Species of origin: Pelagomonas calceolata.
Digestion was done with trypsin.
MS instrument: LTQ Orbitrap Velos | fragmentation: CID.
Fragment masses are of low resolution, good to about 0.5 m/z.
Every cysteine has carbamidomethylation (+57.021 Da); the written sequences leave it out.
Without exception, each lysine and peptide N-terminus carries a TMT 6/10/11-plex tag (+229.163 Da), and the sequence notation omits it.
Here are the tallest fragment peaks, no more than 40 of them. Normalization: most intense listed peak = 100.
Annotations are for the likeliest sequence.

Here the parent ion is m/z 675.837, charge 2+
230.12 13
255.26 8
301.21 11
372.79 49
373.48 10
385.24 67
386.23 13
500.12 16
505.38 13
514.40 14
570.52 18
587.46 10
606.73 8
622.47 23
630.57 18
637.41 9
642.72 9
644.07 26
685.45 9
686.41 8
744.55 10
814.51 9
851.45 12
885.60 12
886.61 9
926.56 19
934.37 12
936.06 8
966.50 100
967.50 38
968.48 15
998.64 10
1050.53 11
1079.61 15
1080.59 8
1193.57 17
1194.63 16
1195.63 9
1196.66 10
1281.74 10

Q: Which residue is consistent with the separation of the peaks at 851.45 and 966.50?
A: Subtraction gives 115.05, which matches the residue mass of aspartate (D) (115.03).

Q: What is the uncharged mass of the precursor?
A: 1349.659 Da, the result of (m/z minus 1.00728) times 2.

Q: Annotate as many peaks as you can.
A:
y3 +LPR 385.24
y6 +GED 686.41
y9 +GFC 1050.53
b1 +A 301.21
b3 +GF 505.38
b6 +CGE 851.45
b7 +D 966.50
b8 +L 1079.61
y2-NH3 255.26
a4 637.41
y3 isotope 386.23
b7 isotope 967.50
b8 isotope 1080.59

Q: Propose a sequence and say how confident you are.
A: AGFCGEDLPR
Estimated confidence: 0.99

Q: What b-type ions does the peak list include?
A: b1, b3, b6, b7 and b8.

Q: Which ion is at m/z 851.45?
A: m/z 851.45 is b6: the first 6 residues (AGFCGE), charge 1+.